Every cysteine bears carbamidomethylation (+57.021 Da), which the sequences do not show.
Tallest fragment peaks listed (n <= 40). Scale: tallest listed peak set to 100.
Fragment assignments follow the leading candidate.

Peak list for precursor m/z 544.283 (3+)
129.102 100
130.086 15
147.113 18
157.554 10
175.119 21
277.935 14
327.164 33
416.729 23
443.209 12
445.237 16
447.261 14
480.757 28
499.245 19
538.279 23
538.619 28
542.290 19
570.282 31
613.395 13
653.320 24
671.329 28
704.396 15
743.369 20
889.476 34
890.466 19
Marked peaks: y1 +K 147.113, y4 +SNV 447.261, y6 +EK 704.396, y8²⁺ +GA 416.729, y9 +G 889.476, y9²⁺ 445.237, y10²⁺ +A 480.757, b5 499.245, b6 +A 570.282, b7 +T 671.329, y1-H2O 129.102, y1-NH3 130.086, b3-H2O 327.164, b7-H2O 653.320, a6 542.290, precursor-H2O³⁺ 538.279
Peptide call: RMGPGATAGGAEKSNVK (prob. 99%)
Modifications: none
Chemical formula: C66H115N23O23S
Calculated monoisotopic mass: 1629.8257 Da
Matched intensity: 76%
Measured neutral mass: 1629.827 Da

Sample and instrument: Species listed for the study: Homo sapiens and Mus musculus. Proteolytic enzyme: trypsin. MS/MS acquired on Q Exactive.